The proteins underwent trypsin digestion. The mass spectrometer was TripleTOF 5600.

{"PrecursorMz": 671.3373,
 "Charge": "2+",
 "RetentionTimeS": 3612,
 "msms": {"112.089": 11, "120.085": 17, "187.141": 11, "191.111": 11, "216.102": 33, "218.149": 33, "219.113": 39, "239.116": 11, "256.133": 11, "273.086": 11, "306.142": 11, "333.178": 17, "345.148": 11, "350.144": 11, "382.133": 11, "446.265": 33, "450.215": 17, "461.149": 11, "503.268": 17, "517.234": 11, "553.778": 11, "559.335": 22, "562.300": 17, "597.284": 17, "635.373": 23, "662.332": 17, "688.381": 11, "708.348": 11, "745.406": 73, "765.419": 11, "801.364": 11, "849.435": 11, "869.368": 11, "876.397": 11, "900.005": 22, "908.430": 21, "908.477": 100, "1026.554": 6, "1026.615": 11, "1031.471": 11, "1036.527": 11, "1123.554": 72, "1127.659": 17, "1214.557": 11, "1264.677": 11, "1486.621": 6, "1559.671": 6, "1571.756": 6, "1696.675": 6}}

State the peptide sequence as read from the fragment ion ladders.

For the precursor at m/z 671.3373 in charge state 2+, the neutral mass is 1340.660 Da.

Reading the y ions from the C-terminus, with water plus a proton (19.018) as the start:
y2 218.149: +199.131 = possibly A + K (order not shown)
y3 333.178: +115.029 = D
y4 446.265: +113.087 = L/I
y5 559.335: +113.070 = L/I
y6 688.381: +129.046 = E
y7 745.406: +57.025 = G
y8 908.477: +163.071 = Y
y9 1036.527: +128.050 = Q
y10 1123.554: +87.027 = S
What remains between the final y ion and the whole peptide (MH+)? 218.11 = possibly A + F (order not shown)

b-ion ladder, read starting at the N-terminus, from a single proton (1.007):
b2 219.113: +218.106 = possibly A + F (order not shown)
b3 306.142: +87.029 = S

Result: (218.106 Da)SQYGELLD(199.131 Da), incomplete where a mass is shown. Each L may be isoleucine.

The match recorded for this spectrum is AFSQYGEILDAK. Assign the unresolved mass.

Gap 218.106 -> AF (218.106)
Gap 199.131 -> AK (199.132)
The whole peptide comes to 1340.661 Da, against 1340.660 measured.

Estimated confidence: high
Fragment matches: {"908.477": "y8+", "745.406": "y7+", "1123.554": "y10+", "219.113": "b2+", "218.149": "y2+", "446.265": "y4+", "559.335": "y5+", "333.178": "y3+", "662.332": "parent-H2O++", "306.142": "b3+", "553.778": "y10-NH3++", "688.381": "y6+", "1036.527": "y9+"}